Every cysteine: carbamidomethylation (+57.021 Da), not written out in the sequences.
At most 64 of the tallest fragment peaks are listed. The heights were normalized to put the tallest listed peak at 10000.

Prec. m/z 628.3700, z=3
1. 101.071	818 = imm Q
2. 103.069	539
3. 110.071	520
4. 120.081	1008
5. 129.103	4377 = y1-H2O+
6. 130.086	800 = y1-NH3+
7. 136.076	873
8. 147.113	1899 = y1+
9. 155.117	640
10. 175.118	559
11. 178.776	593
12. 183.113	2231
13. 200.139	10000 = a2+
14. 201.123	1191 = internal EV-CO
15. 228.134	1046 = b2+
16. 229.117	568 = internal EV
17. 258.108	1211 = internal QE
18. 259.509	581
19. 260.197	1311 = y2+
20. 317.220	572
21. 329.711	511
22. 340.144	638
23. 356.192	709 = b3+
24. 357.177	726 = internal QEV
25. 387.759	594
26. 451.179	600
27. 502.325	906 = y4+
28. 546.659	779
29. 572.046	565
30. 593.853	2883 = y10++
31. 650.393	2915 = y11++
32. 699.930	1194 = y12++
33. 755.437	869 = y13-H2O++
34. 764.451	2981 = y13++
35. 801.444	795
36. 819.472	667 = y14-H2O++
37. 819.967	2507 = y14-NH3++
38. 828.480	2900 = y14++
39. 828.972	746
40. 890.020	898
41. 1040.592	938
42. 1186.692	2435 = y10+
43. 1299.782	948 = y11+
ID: NLQEVLGEEKLKEILK
ID confidence: fairly confident
Chemical formula: C84H147N21O27
Mass error: +5.6 ppm
Explained intensity: 75%
Bonds covered: 8 of 15
Taxon: Homo sapiens
Neutral mass: 1882.088 Da

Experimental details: The sample is from Homo sapiens. Sample conditions: run type: fraction series; material: kidney cortex biopsy, pooled; fraction: gel slice 12. Peptides were generated by digestion with trypsin. Instrument: Q Exactive HF.